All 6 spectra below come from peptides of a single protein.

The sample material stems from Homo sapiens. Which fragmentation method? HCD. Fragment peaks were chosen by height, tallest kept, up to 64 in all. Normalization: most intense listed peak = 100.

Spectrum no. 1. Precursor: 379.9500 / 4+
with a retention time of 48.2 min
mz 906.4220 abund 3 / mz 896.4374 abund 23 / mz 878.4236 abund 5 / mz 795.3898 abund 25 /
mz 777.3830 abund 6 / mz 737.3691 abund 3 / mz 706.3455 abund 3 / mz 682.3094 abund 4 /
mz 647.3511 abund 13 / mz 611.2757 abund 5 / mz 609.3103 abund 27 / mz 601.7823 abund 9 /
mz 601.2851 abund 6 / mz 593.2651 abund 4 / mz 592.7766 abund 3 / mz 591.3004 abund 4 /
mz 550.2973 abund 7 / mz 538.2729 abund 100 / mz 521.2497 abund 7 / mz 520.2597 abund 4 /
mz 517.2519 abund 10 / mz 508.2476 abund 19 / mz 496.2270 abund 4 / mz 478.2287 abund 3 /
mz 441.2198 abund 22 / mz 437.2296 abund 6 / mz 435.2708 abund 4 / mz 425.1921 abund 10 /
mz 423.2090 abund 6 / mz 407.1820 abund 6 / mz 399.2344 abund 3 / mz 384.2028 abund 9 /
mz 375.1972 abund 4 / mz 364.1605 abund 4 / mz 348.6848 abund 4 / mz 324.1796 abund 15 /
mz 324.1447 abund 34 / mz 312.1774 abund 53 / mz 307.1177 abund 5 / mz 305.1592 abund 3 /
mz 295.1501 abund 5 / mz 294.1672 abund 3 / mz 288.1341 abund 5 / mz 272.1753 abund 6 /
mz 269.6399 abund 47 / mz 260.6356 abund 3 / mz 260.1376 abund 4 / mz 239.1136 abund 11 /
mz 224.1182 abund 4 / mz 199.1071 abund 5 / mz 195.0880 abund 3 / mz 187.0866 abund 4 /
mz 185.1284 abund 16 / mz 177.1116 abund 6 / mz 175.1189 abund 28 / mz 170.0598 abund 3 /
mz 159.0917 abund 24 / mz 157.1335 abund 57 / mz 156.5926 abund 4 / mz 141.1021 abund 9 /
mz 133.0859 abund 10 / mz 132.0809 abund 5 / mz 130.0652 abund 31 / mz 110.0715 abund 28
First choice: LALWHTWAPEHR
P(correct): 0.99
Fragment matches: 110.07 -> H immonium, 156.59 -> y2^2+, 157.13 -> a2, 159.09 -> W immonium, 175.12 -> y1, 185.13 -> b2, 239.11 -> HT internal, 260.14 -> TW-CO internal, 260.64 -> y4-H2O^2+, 269.64 -> y4^2+, 288.13 -> TW internal, 294.17 -> y2-H2O, 295.15 -> y2-NH3, 305.16 -> y5^2+, 312.18 -> y2, 324.14 -> WH internal, 364.16 -> PEH internal, 407.18 -> WHT-H2O internal, 423.21 -> y3-H2O, 425.19 -> WHT internal, 437.23 -> LWH internal, 441.22 -> y3, 496.23 -> HTWA internal, 508.25 -> y8-H2O^2+, 517.25 -> y8^2+, 520.26 -> y4-H2O, 521.25 -> y4-NH3, 538.27 -> y4, 591.30 -> y5-H2O, 601.29 -> y9-H2O^2+, 601.78 -> y9-NH3^2+, 609.31 -> y5, 611.28 -> WHTW internal, 777.38 -> y6-H2O, 795.39 -> y6, 878.42 -> y7-H2O, 896.44 -> y7

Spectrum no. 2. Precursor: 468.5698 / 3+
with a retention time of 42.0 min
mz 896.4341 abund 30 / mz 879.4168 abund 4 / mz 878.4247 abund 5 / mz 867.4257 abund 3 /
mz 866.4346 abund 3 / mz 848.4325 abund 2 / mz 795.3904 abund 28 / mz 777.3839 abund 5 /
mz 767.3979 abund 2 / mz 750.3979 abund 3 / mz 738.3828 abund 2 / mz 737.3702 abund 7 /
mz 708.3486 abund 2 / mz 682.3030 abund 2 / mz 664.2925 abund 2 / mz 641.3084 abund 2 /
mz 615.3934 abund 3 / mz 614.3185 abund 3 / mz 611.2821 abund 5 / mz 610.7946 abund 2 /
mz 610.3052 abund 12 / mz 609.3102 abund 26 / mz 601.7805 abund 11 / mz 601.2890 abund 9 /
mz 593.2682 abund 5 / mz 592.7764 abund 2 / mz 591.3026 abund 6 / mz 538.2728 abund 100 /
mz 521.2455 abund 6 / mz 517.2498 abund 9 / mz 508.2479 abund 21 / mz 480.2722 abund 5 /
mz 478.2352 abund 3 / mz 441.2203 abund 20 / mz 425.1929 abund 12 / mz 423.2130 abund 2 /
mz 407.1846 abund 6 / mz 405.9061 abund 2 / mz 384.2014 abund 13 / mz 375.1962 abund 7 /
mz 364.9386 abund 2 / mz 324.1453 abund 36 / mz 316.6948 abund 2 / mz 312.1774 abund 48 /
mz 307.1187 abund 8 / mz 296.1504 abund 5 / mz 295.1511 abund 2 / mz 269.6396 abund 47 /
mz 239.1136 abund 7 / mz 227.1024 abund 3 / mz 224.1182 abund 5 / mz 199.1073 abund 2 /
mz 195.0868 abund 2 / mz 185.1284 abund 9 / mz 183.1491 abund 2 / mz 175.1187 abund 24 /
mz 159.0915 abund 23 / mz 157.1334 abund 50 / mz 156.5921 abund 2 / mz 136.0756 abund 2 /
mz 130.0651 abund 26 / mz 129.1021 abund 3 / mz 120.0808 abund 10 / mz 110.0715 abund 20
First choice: ALWHTWAPEHR
P(correct): 0.99
Fragment matches: 110.07 -> H immonium, 156.59 -> y2^2+, 157.13 -> a2, 159.09 -> W immonium, 175.12 -> y1, 185.13 -> b2, 199.11 -> PE-CO internal, 227.10 -> PE internal, 239.11 -> HT internal, 269.64 -> y4^2+, 295.15 -> y2-NH3, 296.15 -> WH-CO internal, 312.18 -> y2, 324.15 -> WH internal, 407.18 -> WHT-H2O internal, 423.21 -> y3-H2O, 425.19 -> WHT internal, 441.22 -> y3, 508.25 -> y8-H2O^2+, 517.25 -> y8^2+, 521.25 -> y4-NH3, 538.27 -> y4, 591.30 -> b5-H2O, 601.29 -> y9-H2O^2+, 601.78 -> y9-NH3^2+, 609.31 -> b5, 767.40 -> a6, 777.38 -> b6-H2O, 795.39 -> b6, 866.43 -> b7, 878.42 -> y7-H2O, 879.42 -> y7-NH3, 896.43 -> y7

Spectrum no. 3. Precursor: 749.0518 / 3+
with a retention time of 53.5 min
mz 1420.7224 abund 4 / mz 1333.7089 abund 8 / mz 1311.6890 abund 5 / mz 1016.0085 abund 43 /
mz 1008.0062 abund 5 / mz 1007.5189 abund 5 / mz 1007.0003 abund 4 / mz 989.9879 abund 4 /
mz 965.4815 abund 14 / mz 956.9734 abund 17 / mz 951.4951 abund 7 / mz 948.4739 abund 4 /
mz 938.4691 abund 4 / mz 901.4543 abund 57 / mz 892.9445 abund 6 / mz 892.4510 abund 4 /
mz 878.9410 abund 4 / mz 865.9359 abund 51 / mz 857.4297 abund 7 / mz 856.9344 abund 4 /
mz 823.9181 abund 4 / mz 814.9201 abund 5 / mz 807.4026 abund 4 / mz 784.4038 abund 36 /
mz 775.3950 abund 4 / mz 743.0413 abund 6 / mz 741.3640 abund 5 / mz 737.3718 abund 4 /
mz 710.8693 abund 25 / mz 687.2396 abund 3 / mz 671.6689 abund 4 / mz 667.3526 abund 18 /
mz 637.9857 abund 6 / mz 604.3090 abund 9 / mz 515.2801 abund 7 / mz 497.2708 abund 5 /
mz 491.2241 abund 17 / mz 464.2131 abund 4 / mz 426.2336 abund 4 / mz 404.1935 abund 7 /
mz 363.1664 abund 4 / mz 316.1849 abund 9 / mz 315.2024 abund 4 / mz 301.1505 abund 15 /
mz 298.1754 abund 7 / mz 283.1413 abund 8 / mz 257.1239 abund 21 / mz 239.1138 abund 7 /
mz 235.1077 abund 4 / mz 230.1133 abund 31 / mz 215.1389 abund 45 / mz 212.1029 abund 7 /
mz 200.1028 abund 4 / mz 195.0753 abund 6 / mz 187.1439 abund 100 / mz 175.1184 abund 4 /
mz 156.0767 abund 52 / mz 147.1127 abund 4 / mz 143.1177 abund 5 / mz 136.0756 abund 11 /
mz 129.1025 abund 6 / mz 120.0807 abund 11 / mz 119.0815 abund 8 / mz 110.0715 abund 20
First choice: TLTQAYFSPERPLHLSFTH
P(correct): 0.99
Fragment matches: 110.07 -> H immonium, 120.08 -> F immonium, 136.08 -> Y immonium, 156.08 -> y1, 187.14 -> a2, 200.10 -> QA internal, 212.10 -> TQ-H2O internal, 215.14 -> b2, 230.11 -> TQ internal, 235.11 -> AY internal, 239.11 -> y2-H2O, 257.12 -> y2, 283.14 -> TQA-H2O internal, 298.18 -> b3-H2O, 301.15 -> TQA internal, 316.18 -> b3, 363.17 -> QAY internal, 404.19 -> y3, 426.23 -> b4-H2O, 464.21 -> TQAY internal, 491.22 -> y4, 497.27 -> b5-H2O, 515.28 -> b5, 604.31 -> y5, 667.35 -> y11^2+, 710.87 -> y12^2+, 741.36 -> y6, 743.04 -> prec-H2O^3+, 775.40 -> y13-H2O^2+, 784.40 -> y13^2+, 807.40 -> b7-H2O, 856.93 -> y14-H2O^2+, 857.43 -> y14-NH3^2+, 865.94 -> y14^2+, 892.45 -> y15-H2O^2+, 892.94 -> y15-NH3^2+, 901.45 -> y15^2+, 951.50 -> y8, 956.97 -> y16-NH3^2+, 965.48 -> y16^2+, 1007.00 -> y17-H2O^2+, 1016.01 -> y17^2+, 1333.71 -> y11, 1420.72 -> y12

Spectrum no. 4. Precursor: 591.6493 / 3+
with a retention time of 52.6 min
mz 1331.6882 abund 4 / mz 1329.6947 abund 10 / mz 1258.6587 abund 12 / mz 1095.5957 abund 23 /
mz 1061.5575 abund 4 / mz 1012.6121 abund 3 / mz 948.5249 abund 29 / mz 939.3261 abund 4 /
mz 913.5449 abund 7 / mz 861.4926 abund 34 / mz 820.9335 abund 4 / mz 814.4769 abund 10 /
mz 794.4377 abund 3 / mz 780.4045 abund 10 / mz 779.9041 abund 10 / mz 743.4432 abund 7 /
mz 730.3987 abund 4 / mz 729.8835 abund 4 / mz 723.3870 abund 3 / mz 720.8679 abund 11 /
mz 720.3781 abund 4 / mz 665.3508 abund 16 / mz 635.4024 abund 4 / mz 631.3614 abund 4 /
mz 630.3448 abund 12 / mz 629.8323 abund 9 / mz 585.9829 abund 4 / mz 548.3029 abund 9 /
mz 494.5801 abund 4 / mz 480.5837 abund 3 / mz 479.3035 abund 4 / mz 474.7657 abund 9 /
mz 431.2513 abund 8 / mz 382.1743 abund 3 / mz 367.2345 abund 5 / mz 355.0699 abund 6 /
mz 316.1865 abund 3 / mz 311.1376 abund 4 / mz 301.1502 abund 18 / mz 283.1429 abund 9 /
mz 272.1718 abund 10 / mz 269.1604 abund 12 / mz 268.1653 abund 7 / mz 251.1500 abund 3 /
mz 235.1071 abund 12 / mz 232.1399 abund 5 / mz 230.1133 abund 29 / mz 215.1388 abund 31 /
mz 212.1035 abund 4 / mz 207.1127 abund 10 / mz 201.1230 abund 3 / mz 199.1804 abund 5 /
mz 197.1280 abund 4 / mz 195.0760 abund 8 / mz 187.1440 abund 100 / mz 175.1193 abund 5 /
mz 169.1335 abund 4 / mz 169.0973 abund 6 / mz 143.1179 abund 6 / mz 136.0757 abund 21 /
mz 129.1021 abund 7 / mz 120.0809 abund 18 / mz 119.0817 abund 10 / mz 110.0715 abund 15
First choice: TLTQAYFSPERPLHL
P(correct): 0.99
Fragment matches: 110.07 -> H immonium, 120.08 -> F immonium, 136.08 -> Y immonium, 187.14 -> a2, 197.13 -> b2-H2O, 207.11 -> AY-CO internal, 212.10 -> TQ-H2O internal, 215.14 -> b2, 230.11 -> TQ internal, 235.11 -> AY internal, 251.15 -> y2-H2O, 269.16 -> y2, 283.14 -> YF-CO internal, 301.15 -> TQA internal, 311.14 -> YF internal, 316.19 -> b3, 382.17 -> AYF internal, 431.25 -> y7^2+, 474.77 -> y8^2+, 548.30 -> y9^2+, 629.83 -> y10^2+, 635.40 -> y5, 665.35 -> y11^2+, 720.38 -> y12-H2O^2+, 720.87 -> y12-NH3^2+, 730.40 -> PERPLH internal, 779.90 -> y13^2+, 780.40 -> y13^2+ isotope, 861.49 -> y7, 948.52 -> y8, 1095.60 -> y9, 1258.66 -> y10, 1329.69 -> y11

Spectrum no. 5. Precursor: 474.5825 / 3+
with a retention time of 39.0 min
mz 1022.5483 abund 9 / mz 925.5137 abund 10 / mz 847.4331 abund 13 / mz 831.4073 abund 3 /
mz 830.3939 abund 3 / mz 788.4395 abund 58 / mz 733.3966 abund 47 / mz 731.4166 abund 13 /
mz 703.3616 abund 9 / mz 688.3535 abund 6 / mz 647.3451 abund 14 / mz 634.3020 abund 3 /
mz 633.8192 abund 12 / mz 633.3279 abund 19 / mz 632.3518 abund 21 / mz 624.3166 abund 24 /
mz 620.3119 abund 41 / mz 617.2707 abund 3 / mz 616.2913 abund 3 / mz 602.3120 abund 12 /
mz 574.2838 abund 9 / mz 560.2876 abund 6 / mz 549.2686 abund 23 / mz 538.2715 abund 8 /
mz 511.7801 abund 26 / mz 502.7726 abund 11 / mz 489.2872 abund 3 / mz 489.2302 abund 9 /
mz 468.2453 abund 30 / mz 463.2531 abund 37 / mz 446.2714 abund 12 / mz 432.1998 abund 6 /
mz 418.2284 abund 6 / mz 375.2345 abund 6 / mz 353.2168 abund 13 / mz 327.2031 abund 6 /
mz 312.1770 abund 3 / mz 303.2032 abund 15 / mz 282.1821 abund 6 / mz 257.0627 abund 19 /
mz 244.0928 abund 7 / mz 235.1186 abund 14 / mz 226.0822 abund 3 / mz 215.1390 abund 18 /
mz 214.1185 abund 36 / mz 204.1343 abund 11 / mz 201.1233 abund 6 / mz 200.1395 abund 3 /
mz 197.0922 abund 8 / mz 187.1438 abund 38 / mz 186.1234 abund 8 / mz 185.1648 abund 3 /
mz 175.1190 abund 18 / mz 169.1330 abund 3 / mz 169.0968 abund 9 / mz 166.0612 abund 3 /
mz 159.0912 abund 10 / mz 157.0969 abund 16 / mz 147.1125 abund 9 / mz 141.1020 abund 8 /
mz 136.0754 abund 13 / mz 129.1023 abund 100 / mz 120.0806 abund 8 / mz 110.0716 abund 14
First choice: GVENPHGVWAVTR
P(correct): 0.99
Fragment matches: 110.07 -> H immonium, 129.10 -> a2, 157.10 -> b2, 159.09 -> W immonium, 175.12 -> y1, 201.12 -> VT internal, 226.08 -> EN-H2O internal, 235.12 -> PH internal, 244.09 -> EN internal, 375.23 -> y3, 446.27 -> y4, 463.25 -> y8^2+, 502.77 -> y9-H2O^2+, 511.78 -> y9^2+, 560.29 -> y10-NH3^2+, 617.27 -> b6-NH3, 624.32 -> b12^2+, 632.35 -> y5, 633.33 -> y11^2+, 731.42 -> y6, 788.44 -> y7, 1022.55 -> y9

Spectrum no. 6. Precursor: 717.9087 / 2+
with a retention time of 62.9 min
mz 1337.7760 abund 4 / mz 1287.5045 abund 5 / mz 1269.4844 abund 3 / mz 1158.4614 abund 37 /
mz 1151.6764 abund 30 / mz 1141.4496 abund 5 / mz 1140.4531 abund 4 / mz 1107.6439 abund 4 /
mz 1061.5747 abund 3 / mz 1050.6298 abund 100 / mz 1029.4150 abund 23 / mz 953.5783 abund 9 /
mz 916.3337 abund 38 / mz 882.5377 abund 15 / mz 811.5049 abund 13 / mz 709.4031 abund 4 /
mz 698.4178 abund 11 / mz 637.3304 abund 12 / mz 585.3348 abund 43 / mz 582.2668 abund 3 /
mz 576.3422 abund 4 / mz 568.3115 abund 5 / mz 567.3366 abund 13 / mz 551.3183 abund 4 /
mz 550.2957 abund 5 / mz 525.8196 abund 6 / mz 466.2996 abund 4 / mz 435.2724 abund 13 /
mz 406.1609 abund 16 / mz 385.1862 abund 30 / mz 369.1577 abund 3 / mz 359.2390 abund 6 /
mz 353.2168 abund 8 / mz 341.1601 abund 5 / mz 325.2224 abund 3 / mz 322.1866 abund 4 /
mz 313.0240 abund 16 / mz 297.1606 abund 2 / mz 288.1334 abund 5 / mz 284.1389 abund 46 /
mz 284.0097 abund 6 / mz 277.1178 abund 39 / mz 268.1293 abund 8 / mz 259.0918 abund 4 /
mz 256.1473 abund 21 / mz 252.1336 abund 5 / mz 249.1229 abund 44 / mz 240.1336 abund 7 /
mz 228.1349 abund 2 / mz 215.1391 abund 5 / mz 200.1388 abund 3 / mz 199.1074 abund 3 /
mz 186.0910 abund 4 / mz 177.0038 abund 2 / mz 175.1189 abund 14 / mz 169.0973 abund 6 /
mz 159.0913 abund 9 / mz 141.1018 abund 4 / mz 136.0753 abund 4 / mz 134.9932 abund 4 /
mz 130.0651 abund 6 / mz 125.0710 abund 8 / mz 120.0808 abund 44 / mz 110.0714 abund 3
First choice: PWTPAALIPEALR
P(correct): 0.99
Fragment matches: 141.10 -> PA-CO internal, 159.09 -> W immonium, 169.10 -> PA internal, 175.12 -> y1, 199.11 -> TP internal, 240.13 -> PAA internal, 256.15 -> a2, 284.14 -> b2, 288.13 -> WT internal, 353.22 -> PAAL internal, 359.24 -> y3, 385.19 -> b3, 466.30 -> PAALI internal, 525.82 -> y10^2+, 567.34 -> y11-H2O^2+, 568.31 -> y5-NH3, 576.34 -> y11^2+, 585.33 -> y5, 698.42 -> y6, 811.50 -> y7, 882.54 -> y8, 953.58 -> y9, 1050.63 -> y10, 1151.68 -> y11

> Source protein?
Prolyl 3-hydroxylase 3 (P3H3, Q8IVL6).

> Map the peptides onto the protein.
PWTPAALIPEALR (406-418), TLTQAYFSPERPLHL (544-558), TLTQAYFSPERPLHLSFTH (544-562), GVENPHGVWAVTR (651-663), LALWHTWAPEHR (669-680), ALWHTWAPEHR (670-680).

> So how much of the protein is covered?
They cover 57 of 736 residues (8%).